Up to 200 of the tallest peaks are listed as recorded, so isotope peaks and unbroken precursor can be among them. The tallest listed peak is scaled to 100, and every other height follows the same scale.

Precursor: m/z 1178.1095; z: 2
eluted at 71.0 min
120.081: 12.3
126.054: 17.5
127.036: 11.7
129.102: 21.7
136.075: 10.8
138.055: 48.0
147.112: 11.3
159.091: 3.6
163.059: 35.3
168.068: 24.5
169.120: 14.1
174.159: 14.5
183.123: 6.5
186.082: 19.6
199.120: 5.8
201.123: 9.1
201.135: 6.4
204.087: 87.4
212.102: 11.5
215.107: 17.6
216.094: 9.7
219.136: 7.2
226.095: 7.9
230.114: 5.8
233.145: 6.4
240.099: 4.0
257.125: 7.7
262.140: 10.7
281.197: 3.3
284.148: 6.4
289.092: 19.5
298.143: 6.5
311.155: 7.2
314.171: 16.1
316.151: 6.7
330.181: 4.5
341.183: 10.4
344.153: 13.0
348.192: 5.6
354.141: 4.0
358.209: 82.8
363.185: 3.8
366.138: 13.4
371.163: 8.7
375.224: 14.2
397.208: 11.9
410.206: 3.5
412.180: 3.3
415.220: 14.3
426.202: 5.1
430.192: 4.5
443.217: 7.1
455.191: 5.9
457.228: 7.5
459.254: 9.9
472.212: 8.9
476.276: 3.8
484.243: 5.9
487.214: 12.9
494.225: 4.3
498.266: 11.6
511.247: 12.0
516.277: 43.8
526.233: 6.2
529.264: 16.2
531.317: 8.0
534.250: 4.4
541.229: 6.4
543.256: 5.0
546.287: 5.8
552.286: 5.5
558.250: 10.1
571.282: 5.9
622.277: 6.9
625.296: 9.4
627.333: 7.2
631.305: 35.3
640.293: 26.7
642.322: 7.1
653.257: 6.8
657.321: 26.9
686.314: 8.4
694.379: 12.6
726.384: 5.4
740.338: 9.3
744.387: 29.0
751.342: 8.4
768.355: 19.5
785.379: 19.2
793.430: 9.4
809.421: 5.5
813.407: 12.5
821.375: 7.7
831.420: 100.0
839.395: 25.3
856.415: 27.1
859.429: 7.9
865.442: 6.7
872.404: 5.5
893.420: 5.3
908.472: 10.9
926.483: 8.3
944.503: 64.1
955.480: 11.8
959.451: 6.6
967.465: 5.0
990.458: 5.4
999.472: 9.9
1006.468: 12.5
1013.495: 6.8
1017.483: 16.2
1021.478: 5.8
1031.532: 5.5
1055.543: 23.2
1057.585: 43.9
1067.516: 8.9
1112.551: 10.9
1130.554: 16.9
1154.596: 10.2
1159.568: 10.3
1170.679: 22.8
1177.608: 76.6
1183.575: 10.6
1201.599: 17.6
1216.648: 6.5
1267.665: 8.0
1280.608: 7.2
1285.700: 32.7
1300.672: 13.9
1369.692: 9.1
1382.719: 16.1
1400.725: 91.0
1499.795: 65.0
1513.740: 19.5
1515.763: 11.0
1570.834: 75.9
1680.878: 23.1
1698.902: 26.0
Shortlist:
- VDVTNQQAVDDLLLSLDGTPNK (confidence 0.99)
PTMs: none | Calculated monoisotopic mass: 2354.1965 Da | Mass error: +3.4 ppm | Share of listed intensity explained: 51% | Bonds covered: 18 of 21
Ion assignments: 129.102 = y1-H2O+, 147.112 = y1+, 201.123 = int(VT), 212.102 = int(PN), 257.125 = int(QQ), 314.171 = b3+, 316.151 = int(DVT), 341.183 = y3-NH3+, 358.209 = y3+, 397.208 = b4-H2O+, 415.220 = b4+, 430.192 = int(DVTN), 457.228 = int(DDLL), 459.254 = y4+, 472.212 = int(TNQQ), 498.266 = y5-H2O+, 511.247 = b5-H2O+, 516.277 = y5+, 529.264 = b5+, 631.305 = y6+, 640.293 = b6-NH3+, 657.321 = b6+, 726.384 = y7-H2O+, 744.387 = y7+, 768.355 = b7-NH3+, 785.379 = b7+, 813.407 = y8-H2O+, 831.420 = y8+, 839.395 = b8-NH3+, 856.415 = b8+, 944.503 = y9+, 955.480 = b9+, 1057.585 = y10+, 1170.679 = y11+, 1280.608 = b12-H2O+, 1285.700 = y12+, 1382.719 = y13-H2O+, 1400.725 = y13+, 1499.795 = y14+, 1570.834 = y15+, 1680.878 = y16-H2O+, 1698.902 = y16+

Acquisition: Enzyme: trypsin.